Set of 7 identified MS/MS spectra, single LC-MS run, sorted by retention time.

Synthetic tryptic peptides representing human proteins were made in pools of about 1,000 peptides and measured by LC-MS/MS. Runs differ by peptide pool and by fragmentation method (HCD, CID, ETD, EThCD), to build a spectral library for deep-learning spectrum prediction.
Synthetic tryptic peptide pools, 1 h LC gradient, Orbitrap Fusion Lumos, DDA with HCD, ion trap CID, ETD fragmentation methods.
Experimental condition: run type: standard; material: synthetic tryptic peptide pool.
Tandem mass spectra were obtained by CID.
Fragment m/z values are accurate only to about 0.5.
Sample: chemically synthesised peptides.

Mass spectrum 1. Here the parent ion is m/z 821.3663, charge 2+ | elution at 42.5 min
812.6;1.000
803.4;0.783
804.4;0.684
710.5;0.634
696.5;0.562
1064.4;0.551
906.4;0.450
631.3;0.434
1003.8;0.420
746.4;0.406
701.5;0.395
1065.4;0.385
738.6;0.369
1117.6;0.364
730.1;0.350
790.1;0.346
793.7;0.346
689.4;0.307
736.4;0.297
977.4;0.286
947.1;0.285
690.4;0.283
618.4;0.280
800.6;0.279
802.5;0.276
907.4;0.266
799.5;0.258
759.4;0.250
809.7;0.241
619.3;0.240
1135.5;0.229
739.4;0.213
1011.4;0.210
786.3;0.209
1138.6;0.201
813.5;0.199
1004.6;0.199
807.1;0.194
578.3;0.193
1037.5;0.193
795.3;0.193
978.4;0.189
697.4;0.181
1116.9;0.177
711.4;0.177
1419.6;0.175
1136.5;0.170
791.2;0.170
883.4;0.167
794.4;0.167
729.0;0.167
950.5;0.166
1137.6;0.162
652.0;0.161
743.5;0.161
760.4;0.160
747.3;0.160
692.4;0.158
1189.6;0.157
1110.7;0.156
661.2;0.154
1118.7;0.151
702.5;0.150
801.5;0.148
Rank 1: LDDYASAFQGHDVGF (99%)
Measured neutral mass: 1640.718 Da
Fragment ions:
812.6;1.000 = p-H2O++
803.4;0.783 = unassigned
804.4;0.684 = unassigned
710.5;0.634 = b13++
696.5;0.562 = unassigned
1064.4;0.551 = y10
906.4;0.450 = y8
631.3;0.434 = y6
1003.8;0.420 = unassigned
746.4;0.406 = unassigned
701.5;0.395 = unassigned
1065.4;0.385 = y10 M+1
738.6;0.369 = unassigned
1117.6;0.364 = unassigned
730.1;0.350 = unassigned
790.1;0.346 = unassigned
793.7;0.346 = unassigned
689.4;0.307 = unassigned
736.4;0.297 = b7
977.4;0.286 = y9
947.1;0.285 = unassigned
690.4;0.283 = unassigned
618.4;0.280 = unassigned
800.6;0.279 = unassigned
802.5;0.276 = unassigned
907.4;0.266 = y8 M+1
799.5;0.258 = unassigned
759.4;0.250 = y7
809.7;0.241 = unassigned
619.3;0.240 = unassigned
1135.5;0.229 = y11
739.4;0.213 = unassigned
1011.4;0.210 = b9
786.3;0.209 = unassigned
1138.6;0.201 = unassigned
813.5;0.199 = unassigned
1004.6;0.199 = unassigned
807.1;0.194 = unassigned
578.3;0.193 = b5
1037.5;0.193 = unassigned
795.3;0.193 = unassigned
978.4;0.189 = y9 M+1
697.4;0.181 = unassigned
1116.9;0.177 = unassigned
711.4;0.177 = unassigned
1419.6;0.175 = b13
1136.5;0.170 = y11 M+1
791.2;0.170 = unassigned
883.4;0.167 = b8
794.4;0.167 = unassigned
729.0;0.167 = unassigned
950.5;0.166 = unassigned
1137.6;0.162 = unassigned
652.0;0.161 = unassigned
743.5;0.161 = unassigned
760.4;0.160 = y7 M+1
747.3;0.160 = unassigned
692.4;0.158 = unassigned
1189.6;0.157 = unassigned
1110.7;0.156 = unassigned
661.2;0.154 = unassigned
1118.7;0.151 = unassigned
702.5;0.150 = unassigned
801.5;0.148 = unassigned

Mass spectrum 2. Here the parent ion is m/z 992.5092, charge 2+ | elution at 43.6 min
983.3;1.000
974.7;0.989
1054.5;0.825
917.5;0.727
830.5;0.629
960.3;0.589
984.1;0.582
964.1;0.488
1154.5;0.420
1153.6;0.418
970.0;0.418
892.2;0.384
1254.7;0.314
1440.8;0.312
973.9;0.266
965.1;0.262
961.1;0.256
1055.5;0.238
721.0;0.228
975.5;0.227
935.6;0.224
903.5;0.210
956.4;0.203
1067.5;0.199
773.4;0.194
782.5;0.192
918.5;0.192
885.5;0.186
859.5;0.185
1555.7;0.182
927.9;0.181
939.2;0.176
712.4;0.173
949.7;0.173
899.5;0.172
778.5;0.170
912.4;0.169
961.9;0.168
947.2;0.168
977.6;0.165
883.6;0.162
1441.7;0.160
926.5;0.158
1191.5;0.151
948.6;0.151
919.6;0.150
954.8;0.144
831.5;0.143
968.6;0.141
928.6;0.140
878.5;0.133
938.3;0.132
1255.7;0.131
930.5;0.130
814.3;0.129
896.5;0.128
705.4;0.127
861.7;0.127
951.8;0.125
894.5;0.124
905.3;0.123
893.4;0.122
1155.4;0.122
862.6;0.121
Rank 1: NSGAVDWTVHSGPQLLFR (99%)
Measured neutral mass: 1983.004 Da
Fragment ions:
983.3;1.000 = p-H2O++
974.7;0.989 = unassigned
1054.5;0.825 = y9
917.5;0.727 = y8
830.5;0.629 = y7
960.3;0.589 = unassigned
984.1;0.582 = unassigned
964.1;0.488 = unassigned
1154.5;0.420 = b11
1153.6;0.418 = y10
970.0;0.418 = unassigned
892.2;0.384 = y16++
1254.7;0.314 = y11
1440.8;0.312 = y12
973.9;0.266 = unassigned
965.1;0.262 = unassigned
961.1;0.256 = unassigned
1055.5;0.238 = y9 M+1
721.0;0.228 = y12++
975.5;0.227 = unassigned
935.6;0.224 = y17++
903.5;0.210 = unassigned
956.4;0.203 = unassigned
1067.5;0.199 = b10
773.4;0.194 = y6
782.5;0.192 = unassigned
918.5;0.192 = y8 M+1
885.5;0.186 = unassigned
859.5;0.185 = unassigned
1555.7;0.182 = y13
927.9;0.181 = unassigned
939.2;0.176 = unassigned
712.4;0.173 = unassigned
949.7;0.173 = unassigned
899.5;0.172 = y8-H2O
778.5;0.170 = y13++
912.4;0.169 = b9-H2O
961.9;0.168 = unassigned
947.2;0.168 = unassigned
977.6;0.165 = unassigned
883.6;0.162 = unassigned
1441.7;0.160 = y12 M+1
926.5;0.158 = unassigned
1191.5;0.151 = unassigned
948.6;0.151 = unassigned
919.6;0.150 = unassigned
954.8;0.144 = unassigned
831.5;0.143 = unassigned
968.6;0.141 = unassigned
928.6;0.140 = unassigned
878.5;0.133 = unassigned
938.3;0.132 = unassigned
1255.7;0.131 = y11 M+1
930.5;0.130 = b9
814.3;0.129 = b8-NH3
896.5;0.128 = unassigned
705.4;0.127 = unassigned
861.7;0.127 = unassigned
951.8;0.125 = unassigned
894.5;0.124 = unassigned
905.3;0.123 = unassigned
893.4;0.122 = unassigned
1155.4;0.122 = b11 M+1
862.6;0.121 = unassigned

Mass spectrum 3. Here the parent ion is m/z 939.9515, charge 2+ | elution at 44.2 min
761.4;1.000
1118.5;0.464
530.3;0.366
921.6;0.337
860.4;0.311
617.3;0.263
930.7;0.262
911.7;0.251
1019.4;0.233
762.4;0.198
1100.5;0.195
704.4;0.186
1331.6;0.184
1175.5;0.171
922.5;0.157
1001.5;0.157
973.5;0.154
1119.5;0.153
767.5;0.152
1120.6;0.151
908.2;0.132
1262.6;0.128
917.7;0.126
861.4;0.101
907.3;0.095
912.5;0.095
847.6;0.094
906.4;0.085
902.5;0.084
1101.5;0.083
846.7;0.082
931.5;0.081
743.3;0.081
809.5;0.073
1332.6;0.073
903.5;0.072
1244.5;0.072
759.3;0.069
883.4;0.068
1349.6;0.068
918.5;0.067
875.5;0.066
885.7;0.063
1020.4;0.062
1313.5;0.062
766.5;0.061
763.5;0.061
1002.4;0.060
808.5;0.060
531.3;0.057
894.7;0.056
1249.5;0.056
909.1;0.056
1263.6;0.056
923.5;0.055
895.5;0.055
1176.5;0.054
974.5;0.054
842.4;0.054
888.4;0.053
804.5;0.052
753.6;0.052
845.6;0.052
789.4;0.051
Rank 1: VSWEQEFLVGSSPGGSGR (99%)
Measured neutral mass: 1877.888 Da
Fragment ions:
761.4;1.000 = y9
1118.5;0.464 = b9
530.3;0.366 = y6
921.6;0.337 = unassigned
860.4;0.311 = y10
617.3;0.263 = y7
930.7;0.262 = unassigned
911.7;0.251 = unassigned
1019.4;0.233 = b8
762.4;0.198 = y9 M+1
1100.5;0.195 = b9-H2O
704.4;0.186 = y8
1331.6;0.184 = b12-H2O
1175.5;0.171 = b10
922.5;0.157 = unassigned
1001.5;0.157 = b8-H2O
973.5;0.154 = y11
1119.5;0.153 = b9 M+1
767.5;0.152 = unassigned
1120.6;0.151 = y12
908.2;0.132 = unassigned
1262.6;0.128 = b11
917.7;0.126 = unassigned
861.4;0.101 = y10 M+1
907.3;0.095 = unassigned
912.5;0.095 = unassigned
847.6;0.094 = unassigned
906.4;0.085 = b7
902.5;0.084 = unassigned
1101.5;0.083 = unassigned
846.7;0.082 = unassigned
931.5;0.081 = unassigned
743.3;0.081 = unassigned
809.5;0.073 = unassigned
1332.6;0.073 = unassigned
903.5;0.072 = unassigned
1244.5;0.072 = b11-H2O
759.3;0.069 = b6
883.4;0.068 = unassigned
1349.6;0.068 = b12
918.5;0.067 = unassigned
875.5;0.066 = unassigned
885.7;0.063 = unassigned
1020.4;0.062 = b8 M+1
1313.5;0.062 = unassigned
766.5;0.061 = unassigned
763.5;0.061 = unassigned
1002.4;0.060 = unassigned
808.5;0.060 = unassigned
531.3;0.057 = y6 M+1
894.7;0.056 = unassigned
1249.5;0.056 = y13
909.1;0.056 = unassigned
1263.6;0.056 = b11 M+1
923.5;0.055 = unassigned
895.5;0.055 = unassigned
1176.5;0.054 = b10 M+1
974.5;0.054 = y11 M+1
842.4;0.054 = y10-H2O
888.4;0.053 = b7-H2O
804.5;0.052 = unassigned
753.6;0.052 = unassigned
845.6;0.052 = unassigned
789.4;0.051 = unassigned

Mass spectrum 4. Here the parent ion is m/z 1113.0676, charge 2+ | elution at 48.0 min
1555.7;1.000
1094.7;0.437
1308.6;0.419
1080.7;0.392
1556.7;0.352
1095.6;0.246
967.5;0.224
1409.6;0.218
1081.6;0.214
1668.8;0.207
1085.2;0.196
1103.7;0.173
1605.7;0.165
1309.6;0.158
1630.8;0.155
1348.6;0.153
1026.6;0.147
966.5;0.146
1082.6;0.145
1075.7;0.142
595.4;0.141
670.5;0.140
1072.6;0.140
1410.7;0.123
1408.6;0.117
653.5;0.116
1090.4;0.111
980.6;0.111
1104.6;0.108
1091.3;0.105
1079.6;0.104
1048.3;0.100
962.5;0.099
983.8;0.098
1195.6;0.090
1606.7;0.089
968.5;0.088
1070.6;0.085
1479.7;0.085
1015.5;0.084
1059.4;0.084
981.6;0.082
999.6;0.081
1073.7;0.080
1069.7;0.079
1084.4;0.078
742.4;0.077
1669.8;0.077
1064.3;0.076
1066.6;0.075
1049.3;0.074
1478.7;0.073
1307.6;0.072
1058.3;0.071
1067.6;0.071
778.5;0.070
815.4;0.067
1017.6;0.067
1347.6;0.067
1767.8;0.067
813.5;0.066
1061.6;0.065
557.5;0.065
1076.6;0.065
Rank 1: MNLVVIPDSLQTTAM[+15.9949]PQTLH (90%)
Measured neutral mass: 2224.121 Da
Fragment ions:
1555.7;1.000 = y14
1094.7;0.437 = unassigned
1308.6;0.419 = unassigned
1080.7;0.392 = unassigned
1556.7;0.352 = y14 M+1
1095.6;0.246 = unassigned
967.5;0.224 = unassigned
1409.6;0.218 = unassigned
1081.6;0.214 = unassigned
1668.8;0.207 = y15
1085.2;0.196 = unassigned
1103.7;0.173 = unassigned
1605.7;0.165 = unassigned
1309.6;0.158 = unassigned
1630.8;0.155 = b15
1348.6;0.153 = unassigned
1026.6;0.147 = unassigned
966.5;0.146 = unassigned
1082.6;0.145 = b10
1075.7;0.142 = unassigned
595.4;0.141 = y5
670.5;0.140 = b6
1072.6;0.140 = unassigned
1410.7;0.123 = unassigned
1408.6;0.117 = unassigned
653.5;0.116 = b6-NH3
1090.4;0.111 = unassigned
980.6;0.111 = unassigned
1104.6;0.108 = unassigned
1091.3;0.105 = unassigned
1079.6;0.104 = unassigned
1048.3;0.100 = unassigned
962.5;0.099 = unassigned
983.8;0.098 = unassigned
1195.6;0.090 = unassigned
1606.7;0.089 = unassigned
968.5;0.088 = unassigned
1070.6;0.085 = unassigned
1479.7;0.085 = unassigned
1015.5;0.084 = y9
1059.4;0.084 = unassigned
981.6;0.082 = unassigned
999.6;0.081 = unassigned
1073.7;0.080 = unassigned
1069.7;0.079 = unassigned
1084.4;0.078 = unassigned
742.4;0.077 = y6
1669.8;0.077 = y15 M+1
1064.3;0.076 = unassigned
1066.6;0.075 = unassigned
1049.3;0.074 = unassigned
1478.7;0.073 = unassigned
1307.6;0.072 = unassigned
1058.3;0.071 = unassigned
1067.6;0.071 = unassigned
778.5;0.070 = y14++
815.4;0.067 = unassigned
1017.6;0.067 = unassigned
1347.6;0.067 = unassigned
1767.8;0.067 = y16
813.5;0.066 = y7
1061.6;0.065 = unassigned
557.5;0.065 = b5
1076.6;0.065 = unassigned

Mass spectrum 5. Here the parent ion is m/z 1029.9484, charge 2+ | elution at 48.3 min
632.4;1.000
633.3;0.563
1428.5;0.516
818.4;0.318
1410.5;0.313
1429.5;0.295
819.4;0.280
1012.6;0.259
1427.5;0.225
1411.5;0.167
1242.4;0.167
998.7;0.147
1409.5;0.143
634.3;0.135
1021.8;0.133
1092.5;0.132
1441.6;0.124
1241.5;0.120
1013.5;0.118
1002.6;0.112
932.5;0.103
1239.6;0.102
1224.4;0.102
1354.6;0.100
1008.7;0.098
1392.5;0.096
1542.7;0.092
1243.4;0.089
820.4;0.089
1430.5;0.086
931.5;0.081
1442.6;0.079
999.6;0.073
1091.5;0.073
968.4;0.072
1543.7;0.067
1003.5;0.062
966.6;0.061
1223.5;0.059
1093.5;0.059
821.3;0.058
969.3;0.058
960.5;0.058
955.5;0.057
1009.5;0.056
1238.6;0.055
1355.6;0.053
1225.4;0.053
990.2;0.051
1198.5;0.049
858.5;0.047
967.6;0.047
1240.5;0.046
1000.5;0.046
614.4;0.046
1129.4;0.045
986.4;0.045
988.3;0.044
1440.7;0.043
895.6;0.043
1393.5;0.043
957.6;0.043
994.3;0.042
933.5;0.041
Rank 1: DDDTATSDFC[+57.0215]LWPSTLSK (90%)
Measured neutral mass: 2057.882 Da
Fragment ions:
632.4;1.000 = y6
633.3;0.563 = unassigned
1428.5;0.516 = unassigned
818.4;0.318 = y7
1410.5;0.313 = unassigned
1429.5;0.295 = unassigned
819.4;0.280 = unassigned
1012.6;0.259 = unassigned
1427.5;0.225 = b12
1411.5;0.167 = unassigned
1242.4;0.167 = unassigned
998.7;0.147 = unassigned
1409.5;0.143 = b12-H2O
634.3;0.135 = unassigned
1021.8;0.133 = p-NH3++
1092.5;0.132 = unassigned
1441.6;0.124 = unassigned
1241.5;0.120 = b11
1013.5;0.118 = unassigned
1002.6;0.112 = unassigned
932.5;0.103 = unassigned
1239.6;0.102 = unassigned
1224.4;0.102 = unassigned
1354.6;0.100 = unassigned
1008.7;0.098 = unassigned
1392.5;0.096 = unassigned
1542.7;0.092 = unassigned
1243.4;0.089 = unassigned
820.4;0.089 = unassigned
1430.5;0.086 = unassigned
931.5;0.081 = y8
1442.6;0.079 = unassigned
999.6;0.073 = unassigned
1091.5;0.073 = y9
968.4;0.072 = b9
1543.7;0.067 = unassigned
1003.5;0.062 = unassigned
966.6;0.061 = unassigned
1223.5;0.059 = b11-H2O
1093.5;0.059 = unassigned
821.3;0.058 = unassigned
969.3;0.058 = unassigned
960.5;0.058 = unassigned
955.5;0.057 = unassigned
1009.5;0.056 = unassigned
1238.6;0.055 = y10
1355.6;0.053 = unassigned
1225.4;0.053 = unassigned
990.2;0.051 = unassigned
1198.5;0.049 = unassigned
858.5;0.047 = unassigned
967.6;0.047 = unassigned
1240.5;0.046 = unassigned
1000.5;0.046 = unassigned
614.4;0.046 = y6-H2O
1129.4;0.045 = unassigned
986.4;0.045 = unassigned
988.3;0.044 = unassigned
1440.7;0.043 = y12
895.6;0.043 = unassigned
1393.5;0.043 = unassigned
957.6;0.043 = unassigned
994.3;0.042 = unassigned
933.5;0.041 = unassigned

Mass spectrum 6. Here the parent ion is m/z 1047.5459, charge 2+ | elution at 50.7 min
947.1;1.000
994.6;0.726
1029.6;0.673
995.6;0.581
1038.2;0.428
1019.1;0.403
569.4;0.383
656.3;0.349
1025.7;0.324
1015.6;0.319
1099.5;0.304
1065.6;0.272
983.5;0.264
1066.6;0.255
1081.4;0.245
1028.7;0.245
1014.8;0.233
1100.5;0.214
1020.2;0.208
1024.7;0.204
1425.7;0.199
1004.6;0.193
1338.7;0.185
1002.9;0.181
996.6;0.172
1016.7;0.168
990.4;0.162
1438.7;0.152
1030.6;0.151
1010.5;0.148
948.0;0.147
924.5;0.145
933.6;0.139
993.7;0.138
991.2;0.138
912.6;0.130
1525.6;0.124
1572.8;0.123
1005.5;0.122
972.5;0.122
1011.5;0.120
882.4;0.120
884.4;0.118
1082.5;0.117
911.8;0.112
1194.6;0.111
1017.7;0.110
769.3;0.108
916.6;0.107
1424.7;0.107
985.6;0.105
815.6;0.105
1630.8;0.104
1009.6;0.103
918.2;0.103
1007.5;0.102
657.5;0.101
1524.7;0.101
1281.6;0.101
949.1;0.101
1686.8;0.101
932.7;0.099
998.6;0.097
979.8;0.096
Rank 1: MGGYLFSGSQAPQ[+0.9840]LSPALLR (85%)
Measured neutral mass: 2093.077 Da
Fragment ions:
947.1;1.000 = unassigned
994.6;0.726 = unassigned
1029.6;0.673 = unassigned
995.6;0.581 = unassigned
1038.2;0.428 = p-H2O++
1019.1;0.403 = unassigned
569.4;0.383 = y5
656.3;0.349 = y6
1025.7;0.324 = unassigned
1015.6;0.319 = unassigned
1099.5;0.304 = b11
1065.6;0.272 = unassigned
983.5;0.264 = unassigned
1066.6;0.255 = y10
1081.4;0.245 = b11-H2O
1028.7;0.245 = unassigned
1014.8;0.233 = unassigned
1100.5;0.214 = b11 M+1
1020.2;0.208 = unassigned
1024.7;0.204 = unassigned
1425.7;0.199 = y14
1004.6;0.193 = unassigned
1338.7;0.185 = y13
1002.9;0.181 = unassigned
996.6;0.172 = unassigned
1016.7;0.168 = unassigned
990.4;0.162 = unassigned
1438.7;0.152 = b14
1030.6;0.151 = unassigned
1010.5;0.148 = b10-H2O
948.0;0.147 = unassigned
924.5;0.145 = unassigned
933.6;0.139 = unassigned
993.7;0.138 = unassigned
991.2;0.138 = unassigned
912.6;0.130 = unassigned
1525.6;0.124 = b15
1572.8;0.123 = y15
1005.5;0.122 = unassigned
972.5;0.122 = unassigned
1011.5;0.120 = b10-H2O M+1
882.4;0.120 = b9-H2O
884.4;0.118 = unassigned
1082.5;0.117 = unassigned
911.8;0.112 = unassigned
1194.6;0.111 = y11
1017.7;0.110 = unassigned
769.3;0.108 = unassigned
916.6;0.107 = unassigned
1424.7;0.107 = unassigned
985.6;0.105 = unassigned
815.6;0.105 = unassigned
1630.8;0.104 = unassigned
1009.6;0.103 = unassigned
918.2;0.103 = unassigned
1007.5;0.102 = unassigned
657.5;0.101 = y6 M+1
1524.7;0.101 = unassigned
1281.6;0.101 = y12
949.1;0.101 = unassigned
1686.8;0.101 = unassigned
932.7;0.099 = unassigned
998.6;0.097 = unassigned
979.8;0.096 = unassigned

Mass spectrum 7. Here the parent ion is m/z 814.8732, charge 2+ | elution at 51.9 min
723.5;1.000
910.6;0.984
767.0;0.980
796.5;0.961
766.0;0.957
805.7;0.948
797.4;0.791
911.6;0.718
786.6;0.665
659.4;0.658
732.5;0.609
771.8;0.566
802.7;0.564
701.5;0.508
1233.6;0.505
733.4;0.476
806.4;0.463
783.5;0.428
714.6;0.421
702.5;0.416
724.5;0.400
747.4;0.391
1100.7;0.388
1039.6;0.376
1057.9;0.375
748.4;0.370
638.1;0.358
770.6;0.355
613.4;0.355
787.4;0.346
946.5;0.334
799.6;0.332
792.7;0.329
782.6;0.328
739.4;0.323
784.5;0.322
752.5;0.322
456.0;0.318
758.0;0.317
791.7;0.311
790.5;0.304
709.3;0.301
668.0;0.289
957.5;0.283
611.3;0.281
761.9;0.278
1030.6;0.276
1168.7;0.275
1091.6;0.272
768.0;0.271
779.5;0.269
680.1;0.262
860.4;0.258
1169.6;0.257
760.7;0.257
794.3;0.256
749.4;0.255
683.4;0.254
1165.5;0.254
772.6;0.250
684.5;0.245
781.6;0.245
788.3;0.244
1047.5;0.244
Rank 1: HNIVFGDYTWTEF (99%)
Measured neutral mass: 1627.732 Da
Fragment ions:
723.5;1.000 = unassigned
910.6;0.984 = unassigned
767.0;0.980 = unassigned
796.5;0.961 = unassigned
766.0;0.957 = unassigned
805.7;0.948 = p-H2O++
797.4;0.791 = unassigned
911.6;0.718 = unassigned
786.6;0.665 = unassigned
659.4;0.658 = unassigned
732.5;0.609 = unassigned
771.8;0.566 = unassigned
802.7;0.564 = unassigned
701.5;0.508 = unassigned
1233.6;0.505 = b10
733.4;0.476 = unassigned
806.4;0.463 = unassigned
783.5;0.428 = b7
714.6;0.421 = unassigned
702.5;0.416 = unassigned
724.5;0.400 = unassigned
747.4;0.391 = unassigned
1100.7;0.388 = unassigned
1039.6;0.376 = unassigned
1057.9;0.375 = unassigned
748.4;0.370 = unassigned
638.1;0.358 = unassigned
770.6;0.355 = unassigned
613.4;0.355 = unassigned
787.4;0.346 = unassigned
946.5;0.334 = b8
799.6;0.332 = unassigned
792.7;0.329 = unassigned
782.6;0.328 = unassigned
739.4;0.323 = unassigned
784.5;0.322 = unassigned
752.5;0.322 = unassigned
456.0;0.318 = unassigned
758.0;0.317 = unassigned
791.7;0.311 = unassigned
790.5;0.304 = unassigned
709.3;0.301 = unassigned
668.0;0.289 = unassigned
957.5;0.283 = unassigned
611.3;0.281 = b5
761.9;0.278 = unassigned
1030.6;0.276 = b9-NH3
1168.7;0.275 = unassigned
1091.6;0.272 = unassigned
768.0;0.271 = unassigned
779.5;0.269 = unassigned
680.1;0.262 = unassigned
860.4;0.258 = unassigned
1169.6;0.257 = unassigned
760.7;0.257 = unassigned
794.3;0.256 = unassigned
749.4;0.255 = unassigned
683.4;0.254 = y5
1165.5;0.254 = y9
772.6;0.250 = unassigned
684.5;0.245 = unassigned
781.6;0.245 = unassigned
788.3;0.244 = unassigned
1047.5;0.244 = b9